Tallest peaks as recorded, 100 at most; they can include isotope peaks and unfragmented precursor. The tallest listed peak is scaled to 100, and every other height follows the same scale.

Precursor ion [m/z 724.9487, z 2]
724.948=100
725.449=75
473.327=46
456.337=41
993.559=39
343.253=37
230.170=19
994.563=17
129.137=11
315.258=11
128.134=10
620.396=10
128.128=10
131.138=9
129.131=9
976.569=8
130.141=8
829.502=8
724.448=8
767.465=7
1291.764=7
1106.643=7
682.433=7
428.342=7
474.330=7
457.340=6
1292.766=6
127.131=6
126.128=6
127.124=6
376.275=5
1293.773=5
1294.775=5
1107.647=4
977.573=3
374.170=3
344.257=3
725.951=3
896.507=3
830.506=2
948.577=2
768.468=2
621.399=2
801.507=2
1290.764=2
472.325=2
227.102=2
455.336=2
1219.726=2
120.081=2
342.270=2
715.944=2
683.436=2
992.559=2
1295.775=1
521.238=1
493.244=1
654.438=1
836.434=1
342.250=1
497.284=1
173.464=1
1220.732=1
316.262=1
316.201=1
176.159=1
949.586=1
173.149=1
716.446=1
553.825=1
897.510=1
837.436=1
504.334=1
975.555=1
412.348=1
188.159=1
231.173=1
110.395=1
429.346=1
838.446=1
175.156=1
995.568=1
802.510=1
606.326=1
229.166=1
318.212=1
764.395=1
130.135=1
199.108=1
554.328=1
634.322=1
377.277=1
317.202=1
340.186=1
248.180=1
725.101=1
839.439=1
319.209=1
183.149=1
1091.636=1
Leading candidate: (+229.16)-LLPEFFPK(+229.16)
Certainty: 99%
Alternatives: none in contention
Mods: a TMT 6/10/11-plex tag on the N-terminus and a TMT 6/10/11-plex tag on K8; Chemical formula: C67[13C]8H115N11[15N]2O15; Calculated monoisotopic mass: 1447.8845 Da; Precursor error: -1.1 ppm; Intensity explained: 90%; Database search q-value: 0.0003; Protein's organism: Chaetomium thermophilum; Observed mass: 1447.883 Da
Peaks accounted for: y1+ = 376.275 | y2+ = 473.327 | y3+ = 620.396 | y4+ = 767.465 | y5+ = 896.507 | y6+ = 993.559 | y6++ = 497.284 | y7+ = 1106.643 | y7++ = 553.825 | b1+ = 343.253 | b2+ = 456.337 | b4+ = 682.433 | b5+ = 829.502 | b6+ = 976.569 | y6-H2O+ = 975.555 | a1+ = 315.258 | a2+ = 428.342 | a4+ = 654.438 | a5+ = 801.507 | a6+ = 948.577 | precursor-H2O++ = 715.944 | precursor++ = 724.948 | internal PE-CO = 199.108 | internal PE = 227.102 | internal LPE = 340.186 | internal PEF = 374.170 | internal PEFF = 521.238 | imm(F) = 120.081 | whole tag = 230.170 | reporter ion = 126.128 | reporter ion = 127.124 | reporter ion = 127.131 | reporter ion = 128.128 | reporter ion = 128.134 | reporter ion = 129.131 | reporter ion = 129.137 | reporter ion = 130.135 | reporter ion = 130.141 | reporter ion = 131.138 | whole tag isotope = 231.173 | a1+ isotope = 316.262 | b1+ isotope = 344.257 | y1+ isotope = 377.277 | a2+ isotope = 429.346 | b2+ isotope = 457.340 | y2+ isotope = 474.330 | y7++ isotope = 554.328 | y3+ isotope = 621.399 | b4+ isotope = 683.436 | precursor-H2O++ isotope = 716.446 | precursor++ isotope = 725.449 | precursor++ 2nd isotope = 725.951 | y4+ isotope = 768.468 | a5+ isotope = 802.510 | b5+ isotope = 830.506 | y5+ isotope = 897.510 | a6+ isotope = 949.586 | b6+ isotope = 977.573 | y6+ isotope = 994.563 | y6+ 2nd isotope = 995.568 | y7+ isotope = 1107.647

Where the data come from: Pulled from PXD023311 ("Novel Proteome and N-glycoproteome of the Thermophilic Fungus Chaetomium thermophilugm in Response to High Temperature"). The sample analysed here came from Thermochaetoides thermophila. Cleavage enzyme: trypsin. Setup: Q Exactive Plus, HCD.